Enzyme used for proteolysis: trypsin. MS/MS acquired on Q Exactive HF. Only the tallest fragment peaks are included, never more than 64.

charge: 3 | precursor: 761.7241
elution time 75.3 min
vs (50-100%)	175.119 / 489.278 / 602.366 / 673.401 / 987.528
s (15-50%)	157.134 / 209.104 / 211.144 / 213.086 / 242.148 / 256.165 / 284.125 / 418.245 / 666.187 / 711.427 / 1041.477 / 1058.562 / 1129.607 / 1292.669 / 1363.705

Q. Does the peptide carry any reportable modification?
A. No modification to report.

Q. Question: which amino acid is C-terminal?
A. R (arginine).

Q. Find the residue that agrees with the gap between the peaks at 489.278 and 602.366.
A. Observed difference: 113.088. Matching residue: leucine or isoleucine (L/I). Residue mass: 113.084.

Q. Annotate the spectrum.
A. 175.119 [y1]; 418.245 [y4]; 489.278 [y5]; 602.366 [y6]; 673.401 [y7]; 987.528 [y10]; 1058.562 [y11]; 1129.607 [y12]; 1292.669 [y13]; 1363.705 [y14]; 256.165 [b3]; 209.104 [internal HA]; 211.144 [internal LP]; 213.086 [internal PD]; 284.125 [internal PDA]

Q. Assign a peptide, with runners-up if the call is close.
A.
* AALPDAPFHAYAAGEQALASGVR [0.99]

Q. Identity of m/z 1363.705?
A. At m/z 1363.705: y14, corresponding to the last 14 residues (AYAAGEQALASGVR), charge 1+.

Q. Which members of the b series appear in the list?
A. b3.

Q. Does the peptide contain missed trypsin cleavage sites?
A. The peptide contains none.